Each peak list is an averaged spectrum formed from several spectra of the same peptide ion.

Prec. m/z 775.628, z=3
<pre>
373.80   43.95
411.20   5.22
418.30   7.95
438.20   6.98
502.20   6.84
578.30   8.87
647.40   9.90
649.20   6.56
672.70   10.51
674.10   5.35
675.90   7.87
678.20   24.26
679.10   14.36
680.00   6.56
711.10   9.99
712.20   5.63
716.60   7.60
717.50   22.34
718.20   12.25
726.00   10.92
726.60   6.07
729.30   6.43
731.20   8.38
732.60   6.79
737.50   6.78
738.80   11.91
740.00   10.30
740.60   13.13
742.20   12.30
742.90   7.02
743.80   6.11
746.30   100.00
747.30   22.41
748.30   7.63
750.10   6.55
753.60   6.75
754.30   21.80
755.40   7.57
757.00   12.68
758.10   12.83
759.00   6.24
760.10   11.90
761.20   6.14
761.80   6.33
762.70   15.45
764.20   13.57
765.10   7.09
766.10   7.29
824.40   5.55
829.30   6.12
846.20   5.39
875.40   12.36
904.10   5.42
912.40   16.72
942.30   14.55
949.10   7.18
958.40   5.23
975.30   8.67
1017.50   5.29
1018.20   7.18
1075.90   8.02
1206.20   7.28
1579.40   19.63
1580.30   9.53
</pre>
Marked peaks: 373.80 [y7++] | 418.30 [y4+] | 438.20 [y8++] | 502.20 [b4+] | 578.30 [y5+] | 649.20 [y6+] | 675.90 [y12++] | 726.00 [b12++] | 729.30 [y7-NH3+] | 731.20 [b6+] | 740.60 [y13++] | 746.30 [y7+] | 747.30 [y7+ isotope] | 829.30 [b7-NH3+] | 875.40 [y8+] | 912.40 [y16++] | 958.40 [b8-NH3+] | 975.30 [b8+] | 1075.90 [b19++] | 1579.40 [b13+] | 1580.30 [b13+ isotope]
Proposed sequence: LEC(cam)VDNDEC(cam)ADEEPAC(cam)EGGR (0.99)
Calculated mass: 2323.8627 Da; Share of listed intensity explained: 45%; Bonds covered: 10 of 19

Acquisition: Organism(s): Rattus norvegicus. Fragmentation method: CID. Fragment m/z values are accurate only to about 0.5.